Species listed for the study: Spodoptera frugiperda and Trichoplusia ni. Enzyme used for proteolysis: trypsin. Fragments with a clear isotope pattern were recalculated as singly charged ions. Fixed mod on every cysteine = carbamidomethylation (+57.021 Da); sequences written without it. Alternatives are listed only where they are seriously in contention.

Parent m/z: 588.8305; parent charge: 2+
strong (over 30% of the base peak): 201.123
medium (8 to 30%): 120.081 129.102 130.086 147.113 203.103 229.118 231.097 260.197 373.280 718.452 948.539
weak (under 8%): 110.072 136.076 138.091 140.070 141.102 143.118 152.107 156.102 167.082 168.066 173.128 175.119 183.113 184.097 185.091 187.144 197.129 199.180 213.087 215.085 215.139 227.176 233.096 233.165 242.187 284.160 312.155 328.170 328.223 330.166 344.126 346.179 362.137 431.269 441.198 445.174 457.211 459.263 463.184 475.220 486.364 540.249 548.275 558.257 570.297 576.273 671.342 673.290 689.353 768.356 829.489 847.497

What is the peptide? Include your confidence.
DLTEMTILIK, probability 0.99

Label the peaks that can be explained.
{"147.113": "y1", "260.197": "y2", "373.280": "y3", "486.364": "y4", "718.452": "y6", "847.497": "y7", "948.539": "y8", "229.118": "b2", "330.166": "b3", "129.102": "y1-H2O", "130.086": "y1-NH3", "242.187": "y2-H2O", "829.489": "y7-H2O", "312.155": "b3-H2O", "441.198": "b4-H2O", "673.290": "b6-H2O", "201.123": "a2", "187.144": "LT-CO internal", "197.129": "LT-H2O internal", "199.180": "IL-CO internal", "203.103": "TE-CO internal", "213.087": "TE-H2O internal", "215.085": "MT-H2O internal", "215.139": "LT internal", "227.176": "IL internal", "231.097": "TE internal", "233.096": "MT internal", "328.170": "MTI-H2O internal", "328.223": "TIL internal", "344.126": "TEM-H2O internal", "346.179": "MTI internal", "362.137": "TEM internal", "459.263": "MTIL internal", "463.184": "TEMT internal", "475.220": "LTEM internal"}